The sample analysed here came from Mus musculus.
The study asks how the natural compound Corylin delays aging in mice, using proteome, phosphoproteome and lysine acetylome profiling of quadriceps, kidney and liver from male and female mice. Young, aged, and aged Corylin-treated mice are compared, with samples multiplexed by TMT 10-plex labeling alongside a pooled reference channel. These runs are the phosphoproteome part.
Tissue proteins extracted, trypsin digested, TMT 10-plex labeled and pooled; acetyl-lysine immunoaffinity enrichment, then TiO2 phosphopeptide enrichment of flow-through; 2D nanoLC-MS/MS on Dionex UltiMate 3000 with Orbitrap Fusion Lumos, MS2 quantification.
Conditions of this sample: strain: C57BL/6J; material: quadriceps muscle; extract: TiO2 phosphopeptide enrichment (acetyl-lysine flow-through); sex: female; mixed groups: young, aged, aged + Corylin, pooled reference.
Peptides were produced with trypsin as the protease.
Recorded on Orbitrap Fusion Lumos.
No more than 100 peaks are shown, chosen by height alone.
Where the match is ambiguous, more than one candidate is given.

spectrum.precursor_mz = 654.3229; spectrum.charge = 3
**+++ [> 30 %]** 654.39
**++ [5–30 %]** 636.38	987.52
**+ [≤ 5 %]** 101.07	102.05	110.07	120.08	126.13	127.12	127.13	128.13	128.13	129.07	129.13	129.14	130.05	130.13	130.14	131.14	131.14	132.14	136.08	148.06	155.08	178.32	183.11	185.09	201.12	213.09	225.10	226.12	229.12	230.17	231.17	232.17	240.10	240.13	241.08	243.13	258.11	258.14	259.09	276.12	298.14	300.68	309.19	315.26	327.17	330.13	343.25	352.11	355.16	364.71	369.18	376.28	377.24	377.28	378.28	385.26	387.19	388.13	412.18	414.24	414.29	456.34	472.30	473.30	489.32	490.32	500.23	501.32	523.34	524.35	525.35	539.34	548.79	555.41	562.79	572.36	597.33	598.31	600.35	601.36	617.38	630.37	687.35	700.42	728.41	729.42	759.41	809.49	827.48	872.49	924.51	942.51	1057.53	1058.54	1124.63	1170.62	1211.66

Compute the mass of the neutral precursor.
Applying (m/z − 1.00728) × 3 yields 1959.947 Da.

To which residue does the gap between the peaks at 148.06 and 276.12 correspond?
The spacing comes out at 128.06. That corresponds to glutamine (Q), residue mass 128.06.

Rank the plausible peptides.
(tmt)-LEQQVDDLEGSLEQE (99%)

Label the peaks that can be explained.
tag ion: 230.17
reporter: 131.14
reporter: 128.13
b4: 728.41
reporter: 129.13
reporter: 129.14
reporter: 130.14
reporter: 130.13
reporter: 127.12
reporter: 128.13
b7: 1057.53
reporter: 127.13
reporter: 126.13
b7 isotope: 1058.54
b3: 600.35
b2: 472.30
y2-H2O: 258.11
b4 isotope: 729.42
tag ion isotope: 231.17
b1: 343.25
y2-NH3: 259.09
Imm-E: 102.05
y1: 148.06
reporter isotope: 132.14
b3 isotope: 601.36
Imm-Q: 101.07
y1-H2O: 130.05
y2: 276.12
a4: 700.42
b5: 827.48
b6: 942.51
int(VDD): 330.13
y4-H2O: 500.23
int(GSL-H2O): 240.13
b2 isotope: 473.30
tag ion 2nd isotope: 232.17
reporter: 131.14
b8: 1170.62
int(GSL): 258.14
a3: 572.36
a1: 315.26
y3-NH3: 388.13
int(LEGS): 387.19

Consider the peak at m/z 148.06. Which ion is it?
m/z: 148.06 | Ion: y1 | Description: the last residue (E), charge 1+

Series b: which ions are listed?
b1, b2, b3, b4, b5, b6, b7 and b8.

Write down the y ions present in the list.
y1 and y2.

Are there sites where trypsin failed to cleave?
None were missed.